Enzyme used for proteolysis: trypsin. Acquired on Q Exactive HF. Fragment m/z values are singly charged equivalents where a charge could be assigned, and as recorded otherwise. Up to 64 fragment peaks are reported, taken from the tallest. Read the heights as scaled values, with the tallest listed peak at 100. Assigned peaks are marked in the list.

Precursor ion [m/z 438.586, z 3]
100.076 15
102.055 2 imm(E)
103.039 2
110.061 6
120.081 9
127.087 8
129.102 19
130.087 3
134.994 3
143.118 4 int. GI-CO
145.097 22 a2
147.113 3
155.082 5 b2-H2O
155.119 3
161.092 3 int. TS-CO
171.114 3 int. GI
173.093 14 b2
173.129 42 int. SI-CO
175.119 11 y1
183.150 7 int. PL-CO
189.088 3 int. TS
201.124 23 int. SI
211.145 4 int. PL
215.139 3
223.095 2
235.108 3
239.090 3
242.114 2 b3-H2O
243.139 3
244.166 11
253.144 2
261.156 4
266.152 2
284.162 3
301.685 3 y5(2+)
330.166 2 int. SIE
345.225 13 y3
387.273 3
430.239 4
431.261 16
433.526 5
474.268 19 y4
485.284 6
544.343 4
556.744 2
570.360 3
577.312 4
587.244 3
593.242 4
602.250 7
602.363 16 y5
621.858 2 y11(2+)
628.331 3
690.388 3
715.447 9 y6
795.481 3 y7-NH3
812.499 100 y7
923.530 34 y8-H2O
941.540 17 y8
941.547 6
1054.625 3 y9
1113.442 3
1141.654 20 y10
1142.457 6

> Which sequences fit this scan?
ATSIEPLKEGIR
ID confidence: 0.99

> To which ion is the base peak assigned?
You are looking at y7 at m/z 812.499, which corresponds to the last 7 residues (PLKEGIR), charge 1+.

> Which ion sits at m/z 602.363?
The annotation at m/z 602.363 is y5, which stands for the last 5 residues (KEGIR), charge 1+.

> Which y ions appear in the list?
y1, y3, y4, y5, y6, y7, y8, y9, y10 and y11.

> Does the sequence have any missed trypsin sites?
1 in total, after K8.